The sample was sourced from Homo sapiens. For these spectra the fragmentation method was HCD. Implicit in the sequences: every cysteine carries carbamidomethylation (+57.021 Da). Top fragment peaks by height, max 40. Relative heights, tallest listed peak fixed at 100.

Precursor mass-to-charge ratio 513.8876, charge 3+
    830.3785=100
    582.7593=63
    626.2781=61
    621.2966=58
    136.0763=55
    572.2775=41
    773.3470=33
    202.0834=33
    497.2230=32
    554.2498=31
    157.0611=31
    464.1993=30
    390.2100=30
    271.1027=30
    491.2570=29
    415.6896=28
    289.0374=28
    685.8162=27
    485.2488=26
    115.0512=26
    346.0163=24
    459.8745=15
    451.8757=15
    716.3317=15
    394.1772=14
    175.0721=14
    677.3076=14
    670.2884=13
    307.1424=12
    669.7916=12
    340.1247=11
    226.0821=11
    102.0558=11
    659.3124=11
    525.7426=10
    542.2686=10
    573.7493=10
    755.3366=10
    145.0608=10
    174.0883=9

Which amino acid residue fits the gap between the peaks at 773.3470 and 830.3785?
Taking the difference yields 57.0315, in agreement with glycine (G), residue mass 57.0215.

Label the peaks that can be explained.
115.05 [b2]; 136.08 [imm Y]; 145.06 [int GS]; 157.06 [int SS-H2O]; 174.09 [a3]; 175.07 [int SS]; 202.08 [b3]; 271.10 [b4-H2O]; 415.69 [y10^2]; 485.25 [y5]; 497.22 [y11^2]; 525.74 [y12^2]; 554.25 [y13^2]; 572.28 [y6]; 573.75 [y14-H2O^2]; 582.76 [y14^2]; 626.28 [y15^2]; 659.31 [y7]; 669.79 [y16^2]; 670.29 [y16^2 iso1]; 716.33 [y8]; 755.34 [y9-H2O]; 773.35 [y9]; 830.38 [y10]

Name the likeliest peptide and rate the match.
GGSSSGGGYGGGSSSGGHK
Conf.: near certain

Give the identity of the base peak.
Assignment for m/z 830.3785: y10, i.e. the last 10 residues (GGGSSSGGHK), charge 1+.

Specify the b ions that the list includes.
b2 and b3.

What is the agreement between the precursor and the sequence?
Calc. m/z 513.8855, error +4.1 ppm.